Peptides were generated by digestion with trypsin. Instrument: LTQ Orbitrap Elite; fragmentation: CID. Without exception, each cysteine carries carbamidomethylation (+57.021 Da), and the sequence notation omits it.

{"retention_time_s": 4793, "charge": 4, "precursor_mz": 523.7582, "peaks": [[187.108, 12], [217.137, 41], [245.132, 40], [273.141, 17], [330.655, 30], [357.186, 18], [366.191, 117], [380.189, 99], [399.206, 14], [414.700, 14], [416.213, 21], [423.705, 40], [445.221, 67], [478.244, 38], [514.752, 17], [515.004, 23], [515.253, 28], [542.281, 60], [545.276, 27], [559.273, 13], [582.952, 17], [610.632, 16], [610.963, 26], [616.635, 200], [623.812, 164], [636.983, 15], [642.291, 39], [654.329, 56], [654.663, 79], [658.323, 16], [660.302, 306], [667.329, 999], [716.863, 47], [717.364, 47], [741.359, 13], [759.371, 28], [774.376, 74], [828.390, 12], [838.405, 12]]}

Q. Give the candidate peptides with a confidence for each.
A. MLTAQDVSYDEARNLHTK
Estimated confidence: 0.99

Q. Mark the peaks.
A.
ion	m/z
y11^2+	667.329
b6	660.302
y16^3+	616.635
y10^2+	623.812
y17^3+ isotope	654.663
y13^2+	774.376
y11^3+	445.221
y9^2+	542.281
y17^3+	654.329
y12^2+ isotope	717.364
y12^2+	716.863
a2	217.137
b2	245.132
b6-H2O	642.291
y12^3+	478.244
b7	759.371
b5	545.276
y10^3+	416.213
internal EAR	357.186
y15^3+	582.952
y11-H2O^2+	658.323
b4-H2O	399.206
b7-H2O	741.359
y14^3+	559.273
b8-H2O	828.390
y14^2+	838.405
internal VS	187.108